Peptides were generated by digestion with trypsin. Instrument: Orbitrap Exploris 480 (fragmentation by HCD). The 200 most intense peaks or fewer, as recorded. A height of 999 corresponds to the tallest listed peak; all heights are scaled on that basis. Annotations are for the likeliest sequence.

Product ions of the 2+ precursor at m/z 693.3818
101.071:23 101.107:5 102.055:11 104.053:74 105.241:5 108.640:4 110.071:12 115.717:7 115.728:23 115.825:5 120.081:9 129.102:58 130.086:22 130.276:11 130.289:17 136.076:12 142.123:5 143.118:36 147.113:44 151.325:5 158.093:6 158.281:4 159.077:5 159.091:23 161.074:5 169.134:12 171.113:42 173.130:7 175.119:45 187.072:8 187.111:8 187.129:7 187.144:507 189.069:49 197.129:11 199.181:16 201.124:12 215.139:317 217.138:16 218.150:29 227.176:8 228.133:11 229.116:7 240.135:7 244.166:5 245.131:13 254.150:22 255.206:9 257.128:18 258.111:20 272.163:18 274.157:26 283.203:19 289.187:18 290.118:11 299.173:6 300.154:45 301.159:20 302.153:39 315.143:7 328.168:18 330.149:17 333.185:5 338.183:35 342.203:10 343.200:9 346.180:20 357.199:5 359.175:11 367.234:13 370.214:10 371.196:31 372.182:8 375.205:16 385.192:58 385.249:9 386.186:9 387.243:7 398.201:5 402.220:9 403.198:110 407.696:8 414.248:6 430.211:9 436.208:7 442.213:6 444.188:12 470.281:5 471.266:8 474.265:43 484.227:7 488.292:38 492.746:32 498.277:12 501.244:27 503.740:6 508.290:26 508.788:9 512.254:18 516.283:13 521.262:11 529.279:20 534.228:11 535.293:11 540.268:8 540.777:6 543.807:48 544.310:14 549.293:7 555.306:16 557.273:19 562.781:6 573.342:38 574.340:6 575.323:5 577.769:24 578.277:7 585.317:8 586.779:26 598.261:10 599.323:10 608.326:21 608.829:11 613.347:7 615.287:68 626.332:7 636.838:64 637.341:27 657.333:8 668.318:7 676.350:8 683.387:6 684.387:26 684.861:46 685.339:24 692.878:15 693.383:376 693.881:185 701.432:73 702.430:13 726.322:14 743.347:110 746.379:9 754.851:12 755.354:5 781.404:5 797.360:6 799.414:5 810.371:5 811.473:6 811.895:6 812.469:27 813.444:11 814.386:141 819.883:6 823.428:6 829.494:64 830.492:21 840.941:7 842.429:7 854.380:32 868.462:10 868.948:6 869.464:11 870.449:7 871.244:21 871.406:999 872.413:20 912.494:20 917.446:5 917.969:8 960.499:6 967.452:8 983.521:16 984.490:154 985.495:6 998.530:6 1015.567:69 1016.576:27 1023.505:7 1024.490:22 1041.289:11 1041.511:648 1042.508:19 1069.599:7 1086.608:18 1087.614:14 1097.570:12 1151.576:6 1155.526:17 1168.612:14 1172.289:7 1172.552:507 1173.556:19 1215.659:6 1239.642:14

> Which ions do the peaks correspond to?
147.113 y1 +K, 218.150 y2 +A, 289.187 y3 +A, 474.265 y5 +AN, 573.342 y6 +V, 701.432 y7 +K, 829.494 y8 +Q, 1015.567 y9 +W, 508.290 y9^2+, 1086.608 y10 +A, 543.807 y10^2+, 1215.659 y11 +E, 608.326 y11^2+, 636.838 y12^2+ +G, 171.113 b2 +LG, 300.154 b3 +E, 371.196 b4 +A, 557.273 b5 +W, 685.339 b6 +Q, 912.494 b8 +KV, 983.521 b9 +A, 1097.570 b10 +N, 549.293 b10^2+, 1168.612 b11 +A, 1239.642 b12 +A, 129.102 y1-18, 130.086 y1-17, 201.124 y2-17, 812.469 y8-17, 998.530 y9-17, 535.293 y10-17^2+, 599.323 y11-18^2+, 540.777 b10-17^2+, 1151.576 b11-17, 143.118 a2, 272.163 a3, 343.200 a4, 529.279 a5, 657.333 a6, 684.861 precursor-17^2+, 693.383 precursor^2+, 101.071 immonium Q, 101.107 immonium K, 102.055 immonium E, 159.091 immonium W, 301.159 b3 13C, 508.788 y9^2+ 13C, 544.310 y10^2+ 13C, 608.829 y11^2+ 13C, 637.341 y12^2+ 13C, 693.881 precursor^2+ 13C, 702.430 y7 13C, 830.492 y8 13C, 1016.576 y9 13C, 1087.614 y10 13C

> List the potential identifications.
LGEAWQKVANAAK
Est. probability: 99%